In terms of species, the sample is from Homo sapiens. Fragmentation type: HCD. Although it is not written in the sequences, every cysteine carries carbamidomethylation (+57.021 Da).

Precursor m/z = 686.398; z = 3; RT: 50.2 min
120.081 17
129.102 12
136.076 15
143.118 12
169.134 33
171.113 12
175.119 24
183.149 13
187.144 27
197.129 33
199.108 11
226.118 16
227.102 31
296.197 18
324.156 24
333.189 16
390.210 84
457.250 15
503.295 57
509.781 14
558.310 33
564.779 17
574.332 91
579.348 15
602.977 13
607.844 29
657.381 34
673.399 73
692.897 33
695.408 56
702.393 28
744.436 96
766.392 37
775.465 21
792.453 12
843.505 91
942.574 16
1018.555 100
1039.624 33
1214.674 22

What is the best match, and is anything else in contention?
{"KPLQVEPPEPVVAVALGASR": 0.99}

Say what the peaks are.
143.12  int. VA-CO
169.13  int. PV-CO
171.11  int. VA
175.12  y1
197.13  int. PV
199.11  int. EP-CO
227.10  int. EP
296.20  int. PVV
324.16  int. EPP
333.19  y3
390.21  y4
503.30  y5
509.78  b9 2+
558.31  b10 2+
574.33  y6
607.84  b11 2+
657.38  b12 2+
673.40  y7
692.90  b13 2+
695.41  b6
744.44  y8
792.45  b7
843.51  y9
942.57  y10
1018.56  b9
1039.62  y11
1214.67  b11

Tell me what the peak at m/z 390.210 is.
mz=390.210; ion=y4; description=the last 4 residues (GASR), charge 1+

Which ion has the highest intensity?
At m/z 1018.555 the ion is b9, which denotes the first 9 residues (KPLQVEPPE), charge 1+.

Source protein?
Mucosal addressin cell adhesion molecule 1 (MADCAM1, Q13477), residues 24 to 43.

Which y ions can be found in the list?
y1, y3, y4, y5, y6, y7, y8, y9, y10 and y11.